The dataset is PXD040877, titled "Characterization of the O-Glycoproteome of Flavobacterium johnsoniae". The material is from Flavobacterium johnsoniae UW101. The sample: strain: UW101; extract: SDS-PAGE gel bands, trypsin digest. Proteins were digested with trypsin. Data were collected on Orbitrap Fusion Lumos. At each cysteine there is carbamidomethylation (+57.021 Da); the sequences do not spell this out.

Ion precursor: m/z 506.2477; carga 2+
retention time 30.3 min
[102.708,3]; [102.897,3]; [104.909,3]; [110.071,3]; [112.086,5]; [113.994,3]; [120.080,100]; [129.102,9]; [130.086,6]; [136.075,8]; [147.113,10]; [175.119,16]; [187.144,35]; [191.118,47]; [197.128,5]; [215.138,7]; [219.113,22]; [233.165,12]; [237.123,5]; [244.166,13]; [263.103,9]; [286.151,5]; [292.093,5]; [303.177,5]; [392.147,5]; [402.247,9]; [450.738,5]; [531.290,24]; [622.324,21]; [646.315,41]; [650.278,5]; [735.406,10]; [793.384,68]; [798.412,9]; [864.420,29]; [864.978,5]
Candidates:
- FAFDEVQR (0.99)
Modifications: none
Mass error: -1.3 ppm
Bond coverage: 7 of 7
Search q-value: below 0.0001
Measured neutral mass: 1010.481 Da
Order taken from the database: none
Peak annotations: 112.09 = imm. R-17, 120.08 = imm. F, 175.12 = y1, 191.12 = a2, 219.11 = b2, 263.10 = int(FD), 286.15 = y2-17, 303.18 = y2, 392.15 = int(FDE), 402.25 = y3, 531.29 = y4, 646.32 = y5, 793.38 = y6, 864.42 = y7